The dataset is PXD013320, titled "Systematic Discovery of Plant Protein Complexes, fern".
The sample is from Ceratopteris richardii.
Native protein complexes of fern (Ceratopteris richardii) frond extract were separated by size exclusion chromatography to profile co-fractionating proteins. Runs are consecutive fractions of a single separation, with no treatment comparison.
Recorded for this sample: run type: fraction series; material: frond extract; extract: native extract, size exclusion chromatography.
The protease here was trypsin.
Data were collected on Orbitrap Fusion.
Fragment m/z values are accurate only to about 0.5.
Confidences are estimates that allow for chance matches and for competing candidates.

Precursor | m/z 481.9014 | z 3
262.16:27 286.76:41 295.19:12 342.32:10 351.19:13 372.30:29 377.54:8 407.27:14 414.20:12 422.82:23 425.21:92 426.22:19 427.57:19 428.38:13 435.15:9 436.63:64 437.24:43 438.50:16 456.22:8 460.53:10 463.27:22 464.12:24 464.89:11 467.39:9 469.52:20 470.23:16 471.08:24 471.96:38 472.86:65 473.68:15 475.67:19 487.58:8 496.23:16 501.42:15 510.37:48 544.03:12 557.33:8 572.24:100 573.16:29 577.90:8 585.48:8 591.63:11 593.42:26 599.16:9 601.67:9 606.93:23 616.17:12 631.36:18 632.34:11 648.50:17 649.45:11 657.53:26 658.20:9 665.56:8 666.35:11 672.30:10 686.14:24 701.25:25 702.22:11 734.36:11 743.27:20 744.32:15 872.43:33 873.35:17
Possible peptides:
1) IKEWDAEFYSR 99%
Modified residues: none
Precursor mass error: -0.5 ppm
Share of listed intensity explained: 44%
Bonds covered: 7 of 10
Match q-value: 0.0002
Source protein: Flavin-containing monooxygenase (KP509_34G041100, A0A8T2QKK6)
Organism: Ceratopteris richardii
Fragment matches: 262.16 y2, 286.76 y4^2, 351.19 y5^2, 372.30 b6^2, 425.21 y3, 426.22 y3 isotope, 436.63 b7^2, 510.37 b8^2, 557.33 b4, 572.24 y4, 573.16 y4 isotope, 601.67 y9^2, 672.30 b5, 701.25 y5, 702.22 y5 isotope, 743.27 b6, 872.43 b7, 873.35 b7 isotope